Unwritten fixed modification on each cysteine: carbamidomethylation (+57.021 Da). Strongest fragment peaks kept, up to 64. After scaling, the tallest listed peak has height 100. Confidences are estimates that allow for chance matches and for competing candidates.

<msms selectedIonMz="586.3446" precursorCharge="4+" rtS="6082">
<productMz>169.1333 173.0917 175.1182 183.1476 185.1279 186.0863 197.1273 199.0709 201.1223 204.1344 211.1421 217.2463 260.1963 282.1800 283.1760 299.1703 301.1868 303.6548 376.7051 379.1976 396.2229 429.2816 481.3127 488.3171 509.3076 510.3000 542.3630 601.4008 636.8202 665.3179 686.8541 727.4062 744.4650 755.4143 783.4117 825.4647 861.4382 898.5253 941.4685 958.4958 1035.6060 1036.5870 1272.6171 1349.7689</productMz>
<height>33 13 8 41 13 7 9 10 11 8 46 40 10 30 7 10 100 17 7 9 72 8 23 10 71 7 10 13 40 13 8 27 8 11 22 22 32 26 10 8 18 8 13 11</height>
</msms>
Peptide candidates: {"ALPLANIPVGTFIHNIELKPGK": 0.90}
PTMs: none; Chemical formula: C110H180N28O28; Precursor error: -1.2 ppm; Order not fixed by the main ion series: A1-L2, L4-I7, P8-V9, G10-I13, N15-E17, G21-K22
Fragment annotation: 185.1279 [b2], 204.1344 [y2], 282.1800 [b3], 283.1760 [y3-H2O], 299.1703 [int(LAN)], 301.1868 [y3], 396.2229 [int(PLAN)], 429.2816 [y4], 509.3076 [int(PLANI)], 542.3630 [y5], 727.4062 [y13++], 825.4647 [y15++], 898.5253 [y8], 1035.6060 [y9]

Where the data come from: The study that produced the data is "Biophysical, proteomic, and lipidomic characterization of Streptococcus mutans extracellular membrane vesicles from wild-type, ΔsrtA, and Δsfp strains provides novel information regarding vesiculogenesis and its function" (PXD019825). The sample was prepared from Streptococcus mutans serotype C. Digestion was done with trypsin. The instrument used was Q Exactive HF.